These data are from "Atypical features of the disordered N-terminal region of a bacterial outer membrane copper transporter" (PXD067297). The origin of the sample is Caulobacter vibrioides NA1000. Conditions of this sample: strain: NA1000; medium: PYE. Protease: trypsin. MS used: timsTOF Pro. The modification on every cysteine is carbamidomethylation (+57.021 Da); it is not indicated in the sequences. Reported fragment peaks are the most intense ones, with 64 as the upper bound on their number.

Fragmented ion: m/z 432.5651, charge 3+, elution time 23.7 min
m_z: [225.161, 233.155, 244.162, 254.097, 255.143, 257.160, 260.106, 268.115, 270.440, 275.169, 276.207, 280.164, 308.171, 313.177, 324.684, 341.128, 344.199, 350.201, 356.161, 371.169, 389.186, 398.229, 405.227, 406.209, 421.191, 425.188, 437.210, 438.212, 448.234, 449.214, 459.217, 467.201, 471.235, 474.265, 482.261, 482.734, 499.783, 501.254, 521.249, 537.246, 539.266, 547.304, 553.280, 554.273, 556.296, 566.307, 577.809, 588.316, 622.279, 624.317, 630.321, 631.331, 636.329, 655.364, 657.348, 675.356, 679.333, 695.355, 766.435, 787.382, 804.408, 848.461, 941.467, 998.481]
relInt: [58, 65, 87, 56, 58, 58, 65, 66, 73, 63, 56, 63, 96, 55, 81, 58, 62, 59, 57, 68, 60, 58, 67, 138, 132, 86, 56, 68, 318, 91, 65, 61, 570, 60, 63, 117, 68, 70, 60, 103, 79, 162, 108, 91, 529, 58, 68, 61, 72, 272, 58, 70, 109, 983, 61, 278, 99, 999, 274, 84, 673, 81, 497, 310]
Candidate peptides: {"ALIGHEQVAAMR": "99%"}
Theoretical neutral mass: 1294.6816 Da
Share of listed intensity explained: 37%
Protein: Methyltransferase (CCNA_01069, A0A0H3C8J9)
Precursor neutral mass: 1294.673 Da
Matched peaks:
308.171	internal IGH
448.234	y4
471.235	y8(2+)
547.304	y5
556.296	y10(2+)
675.356	y6
787.382	y7-NH3
804.408	y7
848.461	b8
941.467	y8
998.481	y9
Probably co-isolated: AVAAFMQK/2 at m/z 433.23, with y2 275.169, y3 406.209, y4 553.280, y5 624.317, y6 695.355